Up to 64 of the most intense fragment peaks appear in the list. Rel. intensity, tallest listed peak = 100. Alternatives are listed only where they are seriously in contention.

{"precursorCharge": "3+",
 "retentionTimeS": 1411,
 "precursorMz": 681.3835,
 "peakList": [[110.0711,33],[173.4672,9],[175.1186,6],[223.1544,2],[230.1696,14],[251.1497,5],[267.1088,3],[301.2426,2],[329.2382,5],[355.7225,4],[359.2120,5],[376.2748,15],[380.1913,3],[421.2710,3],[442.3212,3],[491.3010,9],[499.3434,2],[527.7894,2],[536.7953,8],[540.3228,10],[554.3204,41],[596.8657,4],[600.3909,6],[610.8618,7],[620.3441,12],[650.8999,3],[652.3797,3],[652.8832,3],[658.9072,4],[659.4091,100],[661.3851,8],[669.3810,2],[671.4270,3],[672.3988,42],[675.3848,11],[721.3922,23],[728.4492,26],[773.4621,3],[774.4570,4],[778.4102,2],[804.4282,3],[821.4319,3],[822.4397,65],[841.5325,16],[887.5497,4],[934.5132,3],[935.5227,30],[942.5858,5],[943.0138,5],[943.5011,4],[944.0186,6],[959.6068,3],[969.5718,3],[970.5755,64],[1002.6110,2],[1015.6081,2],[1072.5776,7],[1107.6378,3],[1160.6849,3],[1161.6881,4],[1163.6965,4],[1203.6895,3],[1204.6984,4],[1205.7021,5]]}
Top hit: (tmt)-VLGTQLEHLTTEDK(tmt) [strong]
Precursor mass error: -8.5 ppm | Bonds covered: 13 of 13 | Precursor neutral mass: 2041.129 Da
Peak identities:
mz,ion
110.0711,H immonium
223.1544,internal HL-CO
230.1696,cleaved tag
251.1497,internal HL
267.1088,internal EH
301.2426,a1
329.2382,b1
376.2748,y1
380.1913,internal LEH
442.3212,b2
491.3010,y2
499.3434,b3
527.7894,y7-H2O++
536.7953,y7++
554.3204,b8++
600.3909,b4
610.8618,b9++
620.3441,y3
652.3797,b10-H2O++
652.8832,b10-H2O++ isotope
661.3851,b10++
675.3848,parent-H2O+++
721.3922,y4
728.4492,b5
804.4282,y5-H2O
822.4397,y5
841.5325,b6
935.5227,y6
942.5858,a7
970.5755,b7
1072.5776,y7
1107.6378,b8
1203.6895,b9-NH3
1204.6984,b9-NH3 isotope
1205.7021,b9-NH3 2nd isotope

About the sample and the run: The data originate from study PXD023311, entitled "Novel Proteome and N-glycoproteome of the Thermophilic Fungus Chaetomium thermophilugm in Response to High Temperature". The sample was obtained from Thermochaetoides thermophila. Sample details: strain: CGMCC 3.17990; material: mycelium; medium: CCM medium; time: 3 days growth; temperature: 30, 50 and 55 °C mixed in one TMT set; fraction: 15. Enzymatic digestion was performed using trypsin. Spectra from Q Exactive Plus, fragmentation method HCD.